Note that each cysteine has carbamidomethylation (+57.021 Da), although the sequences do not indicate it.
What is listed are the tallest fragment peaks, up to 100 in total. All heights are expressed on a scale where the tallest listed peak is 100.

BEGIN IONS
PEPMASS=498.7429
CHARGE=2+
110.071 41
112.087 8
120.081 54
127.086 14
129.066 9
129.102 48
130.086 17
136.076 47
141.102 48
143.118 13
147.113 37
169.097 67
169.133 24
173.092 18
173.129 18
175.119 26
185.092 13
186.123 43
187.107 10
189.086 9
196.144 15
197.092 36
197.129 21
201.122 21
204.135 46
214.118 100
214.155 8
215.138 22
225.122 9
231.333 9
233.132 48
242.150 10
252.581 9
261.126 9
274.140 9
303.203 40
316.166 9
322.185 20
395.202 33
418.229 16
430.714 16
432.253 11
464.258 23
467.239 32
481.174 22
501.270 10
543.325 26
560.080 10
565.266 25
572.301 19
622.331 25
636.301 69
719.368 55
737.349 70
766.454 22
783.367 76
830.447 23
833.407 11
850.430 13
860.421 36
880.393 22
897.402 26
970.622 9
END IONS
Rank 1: VNFAM(+15.99)DVGK
Match probability: 99%
Molecular formula: C43H69N11O14S
Error: -3.4 ppm
Share of listed intensity explained: 45%
Backbone bonds with an ion: 8 of 8
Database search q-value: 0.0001
Protein match: Pyruvate kinase PKM isoform X1 (pkma, A0AC58HSQ6)
Species: Danio rerio
Neutral mass: 995.471 Da
What each peak is:
  120.081 imm(F)
  129.102 y_1-H2O+
  130.086 y_1-NH3+
  147.113 y_1+
  186.123 a_2+
  187.107 y_2-NH3+
  197.092 b_2-NH3+
  204.135 y_2+
  214.118 b_2+
  303.203 y_3+
  418.229 y_4+
  481.174 int(FAM(+15.99)D)
  501.270 y_5-CH4SO+
  565.266 y_5+
  572.301 y_6-CH4SO+
  636.301 y_6+
  719.368 y_7-CH4SO+
  783.367 y_7+
  880.393 y_8-NH3+
  897.402 y_8+

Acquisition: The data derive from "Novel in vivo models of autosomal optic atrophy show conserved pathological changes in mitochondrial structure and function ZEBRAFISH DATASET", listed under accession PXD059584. The sample originates from Danio rerio. Sample conditions: material: larval heads. Enzyme: trypsin. Instrument of acquisition: Q Exactive. Fragment m/z values are singly charged equivalents where a charge could be assigned, and as recorded otherwise.